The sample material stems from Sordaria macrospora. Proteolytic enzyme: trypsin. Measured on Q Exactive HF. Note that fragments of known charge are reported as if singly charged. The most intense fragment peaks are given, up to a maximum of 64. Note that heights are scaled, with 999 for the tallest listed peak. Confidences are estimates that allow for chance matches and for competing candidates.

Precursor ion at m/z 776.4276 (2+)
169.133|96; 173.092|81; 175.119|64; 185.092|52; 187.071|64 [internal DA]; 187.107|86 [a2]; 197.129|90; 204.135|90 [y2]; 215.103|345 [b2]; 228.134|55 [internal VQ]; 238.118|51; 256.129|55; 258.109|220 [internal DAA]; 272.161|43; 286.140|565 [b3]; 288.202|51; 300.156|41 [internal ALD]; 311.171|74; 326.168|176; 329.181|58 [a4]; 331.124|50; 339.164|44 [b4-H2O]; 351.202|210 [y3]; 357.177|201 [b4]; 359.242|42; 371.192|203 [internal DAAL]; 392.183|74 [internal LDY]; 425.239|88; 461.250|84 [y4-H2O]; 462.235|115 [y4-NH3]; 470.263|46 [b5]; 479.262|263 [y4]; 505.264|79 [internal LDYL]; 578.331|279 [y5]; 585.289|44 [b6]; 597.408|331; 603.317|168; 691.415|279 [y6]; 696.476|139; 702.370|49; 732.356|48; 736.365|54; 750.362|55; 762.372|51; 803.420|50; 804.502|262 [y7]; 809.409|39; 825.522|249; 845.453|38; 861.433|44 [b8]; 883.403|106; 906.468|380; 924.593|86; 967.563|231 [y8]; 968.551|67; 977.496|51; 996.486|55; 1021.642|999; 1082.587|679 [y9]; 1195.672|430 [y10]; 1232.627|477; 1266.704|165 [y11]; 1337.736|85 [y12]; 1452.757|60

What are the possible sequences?
VDAALDYLLVQFGK
Reliability: 0.99

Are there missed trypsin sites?
No, none.

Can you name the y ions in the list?
y2, y3, y4, y5, y6, y7, y8, y9, y10, y11 and y12.

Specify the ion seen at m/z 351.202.
Peak at m/z 351.202, assigned y3: the last 3 residues (FGK), charge 1+.

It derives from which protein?
Transaldolase (SMACR_05032, A0A8S9A325), residues 71 to 84.